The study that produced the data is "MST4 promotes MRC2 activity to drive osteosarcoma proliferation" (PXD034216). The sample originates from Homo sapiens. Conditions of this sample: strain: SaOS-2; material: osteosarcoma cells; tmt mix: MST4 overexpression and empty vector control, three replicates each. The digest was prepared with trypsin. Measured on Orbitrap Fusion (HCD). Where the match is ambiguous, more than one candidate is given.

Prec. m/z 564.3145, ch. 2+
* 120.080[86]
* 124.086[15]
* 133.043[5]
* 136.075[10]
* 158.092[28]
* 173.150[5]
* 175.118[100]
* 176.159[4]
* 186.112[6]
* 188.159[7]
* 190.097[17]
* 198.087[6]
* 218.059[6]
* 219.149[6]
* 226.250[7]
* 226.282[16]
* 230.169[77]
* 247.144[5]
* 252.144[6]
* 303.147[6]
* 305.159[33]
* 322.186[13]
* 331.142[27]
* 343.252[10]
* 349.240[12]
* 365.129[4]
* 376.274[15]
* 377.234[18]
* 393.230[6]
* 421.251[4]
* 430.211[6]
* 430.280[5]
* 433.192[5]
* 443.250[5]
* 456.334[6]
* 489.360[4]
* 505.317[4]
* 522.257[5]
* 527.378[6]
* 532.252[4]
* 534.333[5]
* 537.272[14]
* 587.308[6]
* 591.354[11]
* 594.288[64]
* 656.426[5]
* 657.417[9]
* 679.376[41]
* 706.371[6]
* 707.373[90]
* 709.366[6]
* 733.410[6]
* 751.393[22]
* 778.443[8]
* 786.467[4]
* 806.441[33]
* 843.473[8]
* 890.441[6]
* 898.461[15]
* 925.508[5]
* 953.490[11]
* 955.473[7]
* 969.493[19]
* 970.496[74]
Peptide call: [+229.1629]-FC[+57.0215]GLVFR 0.99
Chemical formula: C50[13C]4H83N12[15N]O11S; Calculated monoisotopic mass: 1126.6160 Da; Precursor error: -1.4 ppm; Share of listed intensity explained: 66%; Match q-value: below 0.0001; From protein: Zinc finger protein 644 (ZNF644, Q9H582); Protein positions: 1265-1271; Species: Homo sapiens; Precursor neutral mass: 1126.614 Da
Fragment ions: y1 at 175.118, b4 at 707.373, Imm-F at 120.080, intact tag at 230.169, b3 at 594.288, a4 at 679.376, b5 at 806.441, y2-NH3 at 305.159, y1-NH3 at 158.092, int. C[+57.0215]GL at 331.142, y6 at 751.393, b1 at 377.234, b2 at 537.272, y2 at 322.186, a1 at 349.240, y5 at 591.354, a5 at 778.443, int. C[+57.0215]G at 218.059, int. VF-CO at 219.149, int. C[+57.0215]GLV at 430.211, y4 at 534.333, int. VF at 247.144, Imm-C(cam) at 133.043, y3 at 421.251